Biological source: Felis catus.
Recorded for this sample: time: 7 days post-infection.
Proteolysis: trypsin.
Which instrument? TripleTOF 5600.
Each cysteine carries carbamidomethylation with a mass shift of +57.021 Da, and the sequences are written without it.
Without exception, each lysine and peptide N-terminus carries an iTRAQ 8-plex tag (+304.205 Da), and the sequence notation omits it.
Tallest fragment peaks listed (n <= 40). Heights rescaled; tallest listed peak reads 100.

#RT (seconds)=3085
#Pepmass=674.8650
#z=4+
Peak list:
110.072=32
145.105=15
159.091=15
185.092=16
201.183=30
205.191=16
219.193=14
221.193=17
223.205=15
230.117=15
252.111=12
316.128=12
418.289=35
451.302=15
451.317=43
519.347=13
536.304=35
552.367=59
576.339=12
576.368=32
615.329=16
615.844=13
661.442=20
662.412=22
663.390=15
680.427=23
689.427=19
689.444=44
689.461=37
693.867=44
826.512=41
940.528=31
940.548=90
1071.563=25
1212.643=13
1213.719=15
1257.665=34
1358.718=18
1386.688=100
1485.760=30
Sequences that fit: {"LTGLHNMWEVLESTTQTK": 0.99}
Mods: only the fixed ones
Formula: C105[13C]14H194N30[15N]2O36S
Monoisotopic mass: 2695.4465 Da
Precursor error: -5.8 ppm
Matched intensity: 68%
Backbone bonds with an ion: 13 of 17
Species: Felis catus
Observed mass: 2695.431 Da
Assignments: y1 (451.317), y2 (552.367), y3 (680.427), b1 (418.289), b2 (519.347), b3 (576.368), b4 (689.444), b5 (826.512), b6 (940.548), b7 2+ (536.304), b8 (1257.665), b9 (1386.688), b9 2+ (693.867), b10 (1485.760), y3-H2O (662.412), y3-NH3 (663.390), a9 (1358.718), internal HN (252.111), internal WE (316.128), H immonium (110.072), W immonium (159.091)